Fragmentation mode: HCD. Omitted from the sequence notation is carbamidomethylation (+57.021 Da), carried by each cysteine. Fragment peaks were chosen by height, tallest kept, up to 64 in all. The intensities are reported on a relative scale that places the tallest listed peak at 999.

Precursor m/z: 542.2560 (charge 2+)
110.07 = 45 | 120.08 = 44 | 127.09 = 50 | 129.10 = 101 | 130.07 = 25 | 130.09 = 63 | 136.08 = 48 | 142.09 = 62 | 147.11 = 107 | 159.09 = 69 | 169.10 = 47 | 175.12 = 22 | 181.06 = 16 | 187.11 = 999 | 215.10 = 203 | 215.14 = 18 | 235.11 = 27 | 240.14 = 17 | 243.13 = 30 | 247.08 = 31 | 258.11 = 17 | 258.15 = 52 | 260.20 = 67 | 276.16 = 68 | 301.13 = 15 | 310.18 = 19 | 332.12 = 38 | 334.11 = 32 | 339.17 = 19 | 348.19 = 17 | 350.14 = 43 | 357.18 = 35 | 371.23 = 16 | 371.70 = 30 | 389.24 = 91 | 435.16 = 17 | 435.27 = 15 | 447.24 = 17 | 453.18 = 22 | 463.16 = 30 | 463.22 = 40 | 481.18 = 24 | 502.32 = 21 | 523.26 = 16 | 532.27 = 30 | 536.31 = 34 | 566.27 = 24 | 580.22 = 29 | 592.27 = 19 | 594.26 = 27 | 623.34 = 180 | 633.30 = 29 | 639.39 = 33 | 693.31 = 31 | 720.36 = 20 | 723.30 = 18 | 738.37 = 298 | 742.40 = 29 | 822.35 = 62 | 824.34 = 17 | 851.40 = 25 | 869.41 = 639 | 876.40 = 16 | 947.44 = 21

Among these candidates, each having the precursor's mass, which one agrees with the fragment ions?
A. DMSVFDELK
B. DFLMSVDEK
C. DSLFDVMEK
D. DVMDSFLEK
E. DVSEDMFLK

(D)
Compare the matched b and y ions: 5 for A, 3 for B, 3 for C, 8 for D and 4 for E.

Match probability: 99%
Peak labels: imm(F) at 120.08, y1-H2O at 129.10, y1-NH3 at 130.09, y1 at 147.11, a2 at 187.11, b2 at 215.10, internal LE-CO at 215.14, internal SF at 235.11, internal LE at 243.13, internal MD at 247.08, y2-H2O at 258.15, y2 at 276.16, internal DSF-H2O at 332.12, internal MDS at 334.11, internal SFL at 348.19, internal DSF at 350.14, y3-H2O at 371.23, y3 at 389.24, internal DSFL at 463.22, internal MDSF at 481.18, y4 at 536.31, y5 at 623.34, y6-H2O at 720.36, y6 at 738.37, y7-H2O at 851.40, y7 at 869.41